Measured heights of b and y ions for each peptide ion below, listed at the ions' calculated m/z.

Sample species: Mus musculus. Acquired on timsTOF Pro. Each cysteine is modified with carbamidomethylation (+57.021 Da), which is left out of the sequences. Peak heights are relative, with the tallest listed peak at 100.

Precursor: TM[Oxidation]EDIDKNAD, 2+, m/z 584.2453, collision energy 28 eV
319.1248	23	y3
378.1329	40	b3
447.2198	45	y4
493.1599	59	b4
562.2467	59	y5
606.2440	82	b5
675.3308	100	y6
721.2709	42	b6
790.3577	32	y7
849.3658	70	b7
919.4003	63	y8
963.4088	47	b8
1034.4459	34	b9
1066.4358	63	y9

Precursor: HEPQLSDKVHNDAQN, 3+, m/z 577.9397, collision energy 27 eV
303.1557	24	b5(2+)
332.1565	13	y3
346.6718	17	b6(2+)
364.1616	15	b3
447.1834	19	y4
463.2279	23	y8(2+)
468.2327	24	b8(2+)
492.2201	39	b4
517.7669	19	b9(2+)
520.7414	8	y9(2+)
561.2263	16	y5
586.2964	23	b10(2+)
605.3042	34	b5
620.7994	10	y11(2+)
643.3178	25	b11(2+)
692.3362	21	b6
698.2852	17	y6
700.8313	32	b12(2+)
733.3552	65	y13(2+)
736.3499	73	b13(2+)
797.3536	8	y7
797.8764	11	y14(2+)
800.3792	100	b14(2+)
807.3632	27	b7
925.4486	12	y8
935.4581	6	b8
1034.5265	4	b9
1040.4756	9	y9

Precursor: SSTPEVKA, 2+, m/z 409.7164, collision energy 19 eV
317.2183	27	y3
446.2609	19	y4
502.2144	27	b5
543.3137	100	y5
601.2828	24	b6
644.3614	48	y6
729.3777	41	b7
731.3934	61	y7

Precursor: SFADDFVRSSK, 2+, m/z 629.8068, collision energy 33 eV
306.1448	26	b3
321.1768	16	y3
421.1718	43	b4
477.2780	66	y4
536.1987	18	b5
576.3464	30	y5
683.2672	18	b6
723.4148	20	y6
782.3356	4	b7
838.4418	38	y7
938.4366	46	b8
953.4687	41	y8
1024.5059	100	y9
1025.4686	7	b9

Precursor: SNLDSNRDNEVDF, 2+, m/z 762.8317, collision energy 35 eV
315.1663	76	b3
380.1816	10	y3
430.1932	49	b4
509.2242	100	y4
517.2253	48	b5
623.2672	44	y5
631.2682	50	b6
787.3693	48	b7
894.3952	51	y7
902.3962	49	b8
1008.4381	40	y8
1016.4391	11	b9
1095.4701	40	y9

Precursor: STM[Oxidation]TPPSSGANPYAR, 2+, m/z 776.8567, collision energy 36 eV
336.1224	46	b3
437.1701	84	b4
506.2722	100	y4
534.2228	10	b5
620.3151	59	y5
631.2756	64	b6
691.3522	43	y6
718.3076	29	b7
748.3737	33	y7
805.3397	51	b8
835.4057	56	y8
922.4377	64	y9
1019.4905	48	y10
1047.4412	23	b11

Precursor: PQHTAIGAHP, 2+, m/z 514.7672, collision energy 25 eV
363.1775	100	b3
381.1881	62	y4
464.2252	59	b4
494.2722	69	y5
535.2623	77	b5
565.3093	37	y6
648.3464	67	b6
666.3569	53	y7
705.3679	47	b7
776.4050	57	b8
803.4159	84	y8
913.4639	21	b9
931.4744	51	y9

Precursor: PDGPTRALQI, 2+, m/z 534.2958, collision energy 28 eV
600.3828	12	y5
624.3100	28	b6
695.3471	35	b7
701.4305	26	y6
798.4832	30	y7
808.4312	48	b8
855.5047	100	y8
936.4897	45	b9
970.5316	61	y9

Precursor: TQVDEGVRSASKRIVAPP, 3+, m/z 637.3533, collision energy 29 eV
329.1819	24	b3
565.7755	23	b11(2+)
573.2515	20	b5
630.2729	16	b6
669.4042	23	y13(2+)
733.9255	18	y14(2+)
780.5090	11	y7
791.4390	39	y15(2+)
813.9497	28	b15(2+)
840.9732	100	y16(2+)
849.4683	38	b16(2+)
867.5411	15	y8
897.9947	17	b17(2+)
905.0025	27	y17(2+)
938.5782	18	y9
1043.5116	20	b10

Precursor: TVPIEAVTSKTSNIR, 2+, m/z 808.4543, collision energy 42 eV
298.1761	26	b3
402.2459	24	y3
411.2602	19	b4
489.2780	24	y4
540.3028	24	b5
590.3256	57	y5
611.3399	33	b6
710.4083	55	b7
718.4206	27	y6
805.4526	31	y7
811.4560	11	b8
906.5003	100	y8
1005.5687	55	y9
1076.6058	31	y10

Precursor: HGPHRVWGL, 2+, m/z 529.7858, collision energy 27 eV
375.2027	66	y3
474.2711	64	y4
585.3004	48	b5
630.3722	42	y5
684.3688	56	b6
767.4311	80	y6
864.4839	70	y7
921.5054	100	y8

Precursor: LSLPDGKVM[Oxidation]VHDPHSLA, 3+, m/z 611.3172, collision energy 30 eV
427.2299	30	y4
438.2221	12	y8(2+)
479.2573	25	b9(2+)
524.2827	69	y5
597.3210	55	b11(2+)
639.3097	58	y6
653.8323	42	y12(2+)
654.8345	31	b12(2+)
703.3608	25	b13(2+)
711.3457	29	y13(2+)
711.4036	5	b7
759.8721	100	y14(2+)
771.8903	21	b14(2+)
776.3686	28	y7
810.4720	12	b8
815.4063	41	b15(2+)
816.4141	69	y15(2+)
859.9302	52	y16(2+)
875.4370	6	y8
1022.4724	24	y9

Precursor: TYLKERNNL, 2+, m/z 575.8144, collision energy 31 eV
360.1877	28	y3
378.2024	54	b3
516.2889	44	y4
635.3399	24	b5
645.3315	75	y5
773.4265	63	y6
791.4410	42	b6
886.5105	100	y7
905.4839	27	b7
1049.5739	26	y8

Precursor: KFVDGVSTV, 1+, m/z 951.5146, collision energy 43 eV
306.1660	37	y3
462.2558	50	y5
490.2660	97	b4
547.2875	48	b5
646.3559	80	b6
676.3512	31	y7
733.3879	29	b7
823.4196	100	y8
834.4356	52	b8